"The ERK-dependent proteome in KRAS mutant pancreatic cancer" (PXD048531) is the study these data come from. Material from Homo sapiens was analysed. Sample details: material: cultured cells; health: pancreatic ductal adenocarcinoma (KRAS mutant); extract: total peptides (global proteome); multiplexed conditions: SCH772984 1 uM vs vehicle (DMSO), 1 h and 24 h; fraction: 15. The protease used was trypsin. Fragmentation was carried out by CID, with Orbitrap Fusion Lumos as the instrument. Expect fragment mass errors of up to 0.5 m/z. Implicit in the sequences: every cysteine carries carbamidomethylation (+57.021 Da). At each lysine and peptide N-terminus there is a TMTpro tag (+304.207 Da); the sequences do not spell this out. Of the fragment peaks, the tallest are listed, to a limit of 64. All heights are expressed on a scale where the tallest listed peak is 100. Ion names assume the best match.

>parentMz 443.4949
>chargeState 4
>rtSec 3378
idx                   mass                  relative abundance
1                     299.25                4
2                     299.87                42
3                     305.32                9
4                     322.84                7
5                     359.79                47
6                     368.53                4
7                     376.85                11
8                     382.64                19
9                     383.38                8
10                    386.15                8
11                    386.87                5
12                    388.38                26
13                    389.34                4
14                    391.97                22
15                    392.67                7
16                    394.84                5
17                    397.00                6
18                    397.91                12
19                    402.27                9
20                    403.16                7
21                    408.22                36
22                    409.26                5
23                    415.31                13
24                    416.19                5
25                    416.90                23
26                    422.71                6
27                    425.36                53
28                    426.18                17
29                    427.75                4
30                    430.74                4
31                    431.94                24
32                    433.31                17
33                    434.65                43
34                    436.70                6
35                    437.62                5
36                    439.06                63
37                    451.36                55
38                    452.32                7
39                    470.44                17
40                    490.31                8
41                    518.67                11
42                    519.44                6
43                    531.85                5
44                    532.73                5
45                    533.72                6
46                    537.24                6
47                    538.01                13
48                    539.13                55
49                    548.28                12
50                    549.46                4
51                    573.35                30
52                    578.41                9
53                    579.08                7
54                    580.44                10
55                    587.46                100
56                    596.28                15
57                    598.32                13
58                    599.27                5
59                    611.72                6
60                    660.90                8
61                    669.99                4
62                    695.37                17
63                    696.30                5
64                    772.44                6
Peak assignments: {"b(7)++": 587.46, "precursor-H2O++++": 439.06, "y(6)++": 539.13, "y(1)": 451.36, "y(6)+++": 359.79, "y(2)++": 299.87, "b(4)++": 416.90, "b(3)": 695.37, "y(5)++": 470.44, "b(1)": 433.31, "y(7)++": 596.28, "y(2)": 598.32, "b(6)++": 518.67, "b(2) or y(2)-H2O": 580.44, "b(7)-H2O++": 578.41, "b(8)++ or y(8)-H2O++": 660.90, "y(1) isotope": 452.32, "y(2) isotope": 599.27, "b(3) isotope": 696.30, "y(8)++": 669.99}
Suggested sequence: QFDHFGHFK - 99%
Mass error: +0.4 ppm
Intensity explained: 51%
Source protein: Zinc finger protein 131 (ZNF131, P52739)
Position in protein: 336-344
Protein's organism: Homo sapiens
Residues the ladder does not order: F5-G6